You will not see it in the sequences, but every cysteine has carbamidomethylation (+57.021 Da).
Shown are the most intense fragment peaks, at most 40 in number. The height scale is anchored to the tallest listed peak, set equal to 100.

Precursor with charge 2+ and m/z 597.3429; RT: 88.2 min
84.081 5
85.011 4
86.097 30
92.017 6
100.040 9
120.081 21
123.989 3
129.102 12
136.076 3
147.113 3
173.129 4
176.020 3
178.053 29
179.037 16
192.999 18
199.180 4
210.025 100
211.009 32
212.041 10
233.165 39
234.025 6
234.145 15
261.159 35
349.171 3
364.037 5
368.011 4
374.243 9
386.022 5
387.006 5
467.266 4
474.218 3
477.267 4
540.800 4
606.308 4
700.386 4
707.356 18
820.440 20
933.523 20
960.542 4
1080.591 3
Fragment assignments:
ion	m/z
y1 +K	147.113
y2 +S	234.145
y3 +D	349.171
y4 +K	477.267
y5 +E	606.308
y6 +T	707.356
y7 +L	820.440
y8 +L	933.523
y8 2+	467.266
y9 +F	1080.591
y9 2+	540.800
b2 +LF	261.159
b3 +L	374.243
b8	960.542
y1-H2O	129.102
a2	233.165
TEKD internal	474.218
imm K-NH3	84.081
imm L/I	86.097
imm F	120.081
Interpretation: LFLLTEKDSK - very strong
PTMs: none
Mass error: +0.8 ppm
Bond coverage: 9 of 9
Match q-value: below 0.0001
Precursor neutral mass: 1192.671 Da

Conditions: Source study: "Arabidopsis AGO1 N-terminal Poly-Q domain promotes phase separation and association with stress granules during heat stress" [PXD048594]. organism=Arabidopsis thaliana. Sample details: material: seedlings, GFP immunoprecipitate. The sample was digested using trypsin. What were the spectra measured on? Q Exactive Plus.